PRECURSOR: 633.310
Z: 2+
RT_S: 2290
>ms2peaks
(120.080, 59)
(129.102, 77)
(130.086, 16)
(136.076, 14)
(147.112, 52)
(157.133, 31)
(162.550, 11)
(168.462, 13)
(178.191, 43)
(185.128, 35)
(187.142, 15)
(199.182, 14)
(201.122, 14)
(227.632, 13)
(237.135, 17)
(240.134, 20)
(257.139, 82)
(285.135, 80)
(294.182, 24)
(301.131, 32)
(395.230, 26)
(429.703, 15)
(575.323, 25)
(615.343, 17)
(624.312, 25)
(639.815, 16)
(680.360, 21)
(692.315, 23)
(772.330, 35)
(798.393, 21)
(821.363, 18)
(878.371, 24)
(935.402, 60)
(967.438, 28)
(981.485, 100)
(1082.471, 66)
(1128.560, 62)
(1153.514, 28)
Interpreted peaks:
y1 +K: 147.11
y2 +F: 294.18
y3 +T: 395.23
y6 +GEV: 680.36
y9 +TAE: 981.49
y10 +F: 1128.56
b2 +HF: 285.14
b7: 772.33
y1-H2O: 129.10
y1-NH3: 130.09
a2: 257.14
prec-H2O 2+: 624.31
VT internal: 201.12
F immonium: 120.08
First choice: HFTAEGEVTFK
Assignment confidence: 0.99
Not ruled out: none close
Molecular formula: C58H84N14O18; Calculated monoisotopic mass: 1264.6088 Da; Share of listed intensity explained: 53%; Backbone bonds with an ion: 7 of 10; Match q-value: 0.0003; Precursor neutral mass: 1264.605 Da; Peptide ends: one end was not made by the enzyme

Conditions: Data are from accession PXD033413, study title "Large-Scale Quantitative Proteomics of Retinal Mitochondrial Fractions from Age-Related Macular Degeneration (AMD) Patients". Material from Homo sapiens was analysed. The sample: material: retinal pigment epithelium, organelle-enriched fraction; clinical group: early AMD (Minnesota Grading System stage 2). The peptides come from proteins digested with trypsin. What were the spectra measured on? Orbitrap Fusion Lumos.